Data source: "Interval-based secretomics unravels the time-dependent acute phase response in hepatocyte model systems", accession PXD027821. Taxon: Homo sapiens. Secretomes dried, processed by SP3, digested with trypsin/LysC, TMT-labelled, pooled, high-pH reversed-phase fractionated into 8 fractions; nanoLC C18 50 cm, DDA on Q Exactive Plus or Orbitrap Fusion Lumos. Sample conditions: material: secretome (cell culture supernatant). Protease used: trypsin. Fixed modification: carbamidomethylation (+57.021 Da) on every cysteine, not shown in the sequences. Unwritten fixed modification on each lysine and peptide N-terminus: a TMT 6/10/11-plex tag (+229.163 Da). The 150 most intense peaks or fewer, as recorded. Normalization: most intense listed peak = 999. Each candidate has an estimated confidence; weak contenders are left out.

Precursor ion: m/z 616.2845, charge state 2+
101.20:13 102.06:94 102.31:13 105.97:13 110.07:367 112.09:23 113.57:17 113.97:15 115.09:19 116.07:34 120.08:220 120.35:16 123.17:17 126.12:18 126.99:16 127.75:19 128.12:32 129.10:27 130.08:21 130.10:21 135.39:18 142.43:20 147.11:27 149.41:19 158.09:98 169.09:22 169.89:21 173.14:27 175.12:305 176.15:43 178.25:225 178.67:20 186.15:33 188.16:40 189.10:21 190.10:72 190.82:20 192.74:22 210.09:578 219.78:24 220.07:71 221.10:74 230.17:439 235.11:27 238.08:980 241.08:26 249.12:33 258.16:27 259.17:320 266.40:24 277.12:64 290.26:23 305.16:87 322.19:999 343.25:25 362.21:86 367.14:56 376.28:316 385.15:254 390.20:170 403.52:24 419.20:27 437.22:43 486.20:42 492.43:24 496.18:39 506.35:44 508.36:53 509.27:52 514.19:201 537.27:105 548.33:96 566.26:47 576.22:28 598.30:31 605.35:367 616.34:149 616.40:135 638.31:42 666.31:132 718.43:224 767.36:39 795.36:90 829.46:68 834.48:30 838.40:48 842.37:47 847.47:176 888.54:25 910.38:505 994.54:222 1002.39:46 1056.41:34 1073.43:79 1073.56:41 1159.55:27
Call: CFEEDFR [high]
Chemical formula: C51[13C]4H79N12[15N]O17S; Monoisotopic mass: 1230.5542 Da; Share of listed intensity explained: 36%; Protein: Striatin-interacting protein 1 (STRIP1, Q5VSL9); Location: 100-106; Measured neutral mass: 1230.554 Da
Explained peaks:
m/z 102.06: imm. E
m/z 112.09: imm. R-NH3
m/z 120.08: imm. F
m/z 126.12: reporter
m/z 128.12: reporter
m/z 158.09: y1-NH3
m/z 175.12: y1
m/z 230.17: tag ion
m/z 305.16: y2-NH3
m/z 322.19: y2
m/z 362.21: a1
m/z 390.20: b1
m/z 419.20: y3-H2O
m/z 437.22: y3
m/z 509.27: a2
m/z 537.27: b2
m/z 566.26: y4
m/z 638.31: a3
m/z 666.31: b3
m/z 767.36: a4
m/z 795.36: b4
m/z 842.37: y6
m/z 910.38: b5